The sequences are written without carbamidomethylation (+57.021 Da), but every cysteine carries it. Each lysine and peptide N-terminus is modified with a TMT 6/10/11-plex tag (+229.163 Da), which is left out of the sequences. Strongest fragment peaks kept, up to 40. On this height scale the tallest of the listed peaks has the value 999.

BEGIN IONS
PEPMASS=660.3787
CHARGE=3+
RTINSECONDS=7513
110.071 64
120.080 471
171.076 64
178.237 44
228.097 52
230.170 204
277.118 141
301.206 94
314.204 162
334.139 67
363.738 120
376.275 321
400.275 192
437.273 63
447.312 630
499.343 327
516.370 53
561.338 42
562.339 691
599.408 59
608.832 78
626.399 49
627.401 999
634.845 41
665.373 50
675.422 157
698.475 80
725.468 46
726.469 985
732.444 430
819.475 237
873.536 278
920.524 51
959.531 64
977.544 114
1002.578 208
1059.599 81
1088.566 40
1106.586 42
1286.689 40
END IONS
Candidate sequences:
#1 AVVQVFEGTSGIDAK | 99%
Modifications: only the fixed ones
Formula: C83[13C]8H149N19[15N]2O27
Share of listed intensity explained: 88%
Cleavages seen: 14 of 14
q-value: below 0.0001
Peak annotations: {"627.401": "b4", "726.469": "b5", "562.339": "y3", "447.312": "y2", "120.080": "Imm-F", "732.444": "y5", "499.343": "b3", "376.275": "y1", "873.536": "b6", "819.475": "y6", "1002.578": "b7", "230.170": "cleaved tag", "400.275": "b2", "675.422": "y4", "277.118": "int(FE)", "977.544": "y8", "301.206": "b1", "1059.599": "b8", "698.475": "a5", "334.139": "int(FEG)", "959.531": "y8-H2O", "599.408": "a4", "920.524": "y7", "1106.586": "y9", "1088.566": "y9-H2O", "1286.689": "b11-H2O"}

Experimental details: Species: Felis catus. Tissue bead-beaten in RIPA, spiked with beta-lactoglobulin, reduced, alkylated, acetone precipitated, trypsin/Lys-C digested, TMT 6-plex labelled, pooled, RP and SCX cleaned; nanoLC-MS/MS on Orbitrap Fusion Lumos, three injections per TMT set. Conditions of this sample: material: kidney cortex. Cleaved with trypsin. Instrument = Orbitrap Fusion Lumos.